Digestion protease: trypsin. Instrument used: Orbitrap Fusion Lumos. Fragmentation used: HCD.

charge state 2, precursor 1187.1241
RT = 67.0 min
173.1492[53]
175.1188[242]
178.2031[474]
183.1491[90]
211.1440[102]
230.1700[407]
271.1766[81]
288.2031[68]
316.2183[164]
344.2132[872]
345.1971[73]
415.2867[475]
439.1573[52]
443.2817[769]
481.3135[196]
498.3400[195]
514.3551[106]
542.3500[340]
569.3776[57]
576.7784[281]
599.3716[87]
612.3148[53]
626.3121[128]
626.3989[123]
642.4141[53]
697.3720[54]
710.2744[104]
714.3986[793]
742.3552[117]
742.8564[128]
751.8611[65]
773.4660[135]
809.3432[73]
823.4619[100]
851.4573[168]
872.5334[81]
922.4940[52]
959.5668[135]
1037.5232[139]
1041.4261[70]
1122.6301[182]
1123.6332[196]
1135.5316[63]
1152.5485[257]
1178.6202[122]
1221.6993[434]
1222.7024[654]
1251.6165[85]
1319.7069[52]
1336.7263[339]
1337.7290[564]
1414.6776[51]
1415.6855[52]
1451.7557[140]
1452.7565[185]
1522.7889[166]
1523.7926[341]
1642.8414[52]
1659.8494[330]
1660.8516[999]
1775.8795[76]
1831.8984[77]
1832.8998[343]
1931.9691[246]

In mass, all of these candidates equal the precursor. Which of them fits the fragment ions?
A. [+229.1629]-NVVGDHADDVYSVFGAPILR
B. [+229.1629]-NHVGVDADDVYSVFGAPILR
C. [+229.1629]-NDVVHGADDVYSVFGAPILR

Answer: A
Matched b and y ions: 27 for A, 21 for B and 21 for C.

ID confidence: 99%
Identified fragments: 175.1188 (y1), 288.2031 (y2), 498.3400 (y4), 569.3776 (y5), 626.3989 (y6), 773.4660 (y7), 872.5334 (y8), 959.5668 (y9), 1122.6301 (y10), 1221.6993 (y11), 1336.7263 (y12), 1451.7557 (y13), 1522.7889 (y14), 1659.8494 (y15), 1831.8984 (y17), 344.2132 (b1), 443.2817 (b2), 542.3500 (b3), 599.3716 (b4), 714.3986 (b5), 851.4573 (b6), 922.4940 (b7), 1037.5232 (b8), 1152.5485 (b9), 1251.6165 (b10), 626.3121 (b10²⁺), 1414.6776 (b11), 271.1766 (y2-NH3), 481.3135 (y4-NH3), 1319.7069 (y12-NH3), 697.3720 (b5-NH3), 1135.5316 (b9-NH3), 742.3552 (b12-H2O²⁺), 316.2183 (a1), 415.2867 (a2), 514.3551 (a3), 823.4619 (a6), 1178.6202 (prec-NH3²⁺), 183.1491 (int PI-CO), 211.1440 (int PI), 439.1573 (int DHAD), 230.1700 (tag ion), 742.8564 (b12-H2O²⁺ iso1), 1123.6332 (y10 iso1), 1222.7024 (y11 iso1), 1415.6855 (b11 iso1), 1452.7565 (y13 iso1)